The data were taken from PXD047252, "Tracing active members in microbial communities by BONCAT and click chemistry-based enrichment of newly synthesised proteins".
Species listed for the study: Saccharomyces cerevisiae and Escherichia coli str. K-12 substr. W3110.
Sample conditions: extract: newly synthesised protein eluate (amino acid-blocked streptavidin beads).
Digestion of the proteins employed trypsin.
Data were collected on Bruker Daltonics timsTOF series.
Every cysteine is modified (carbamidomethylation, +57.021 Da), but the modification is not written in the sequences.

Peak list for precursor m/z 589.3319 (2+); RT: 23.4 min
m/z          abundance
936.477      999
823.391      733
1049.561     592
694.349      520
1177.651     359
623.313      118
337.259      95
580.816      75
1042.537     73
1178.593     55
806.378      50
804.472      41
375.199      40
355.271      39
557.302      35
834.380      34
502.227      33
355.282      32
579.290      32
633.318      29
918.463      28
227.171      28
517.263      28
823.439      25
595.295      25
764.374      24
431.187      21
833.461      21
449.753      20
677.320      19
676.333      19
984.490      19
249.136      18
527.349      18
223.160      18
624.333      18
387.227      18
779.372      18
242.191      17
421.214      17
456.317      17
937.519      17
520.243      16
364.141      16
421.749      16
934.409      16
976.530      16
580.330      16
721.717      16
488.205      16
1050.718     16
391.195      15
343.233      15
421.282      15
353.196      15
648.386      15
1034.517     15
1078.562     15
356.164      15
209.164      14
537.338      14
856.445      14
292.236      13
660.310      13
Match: KLIEATFAER
Reliability: confident, 99%
Molecular formula: C53H88N14O16
Precursor mass error: -0.9 ppm
Cleavages seen: 6 of 9
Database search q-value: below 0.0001
From protein: Acetylornithine/succinyldiaminopimelate aminotransferase (argD, Q8X4S6)
Position in protein: 92-101
Measured neutral mass: 1176.649 Da
Order taken from the database: T6-F7, A8-R10
Fragment matches:
* 936.477 = y8
* 823.391 = y7
* 1049.561 = y9
* 694.349 = y6
* 1177.651 = parent
* 623.313 = y5
* 337.259 = b3-18
* 580.816 = parent-17^2
* 806.378 = y7-17
* 375.199 = y3
* 355.271 = b3
* 918.463 = y8-18
* 677.320 = y6-17
* 676.333 = y6-18
* 580.330 = parent-18^2
* 391.195 = internal-ATFA
* 537.338 = b5-18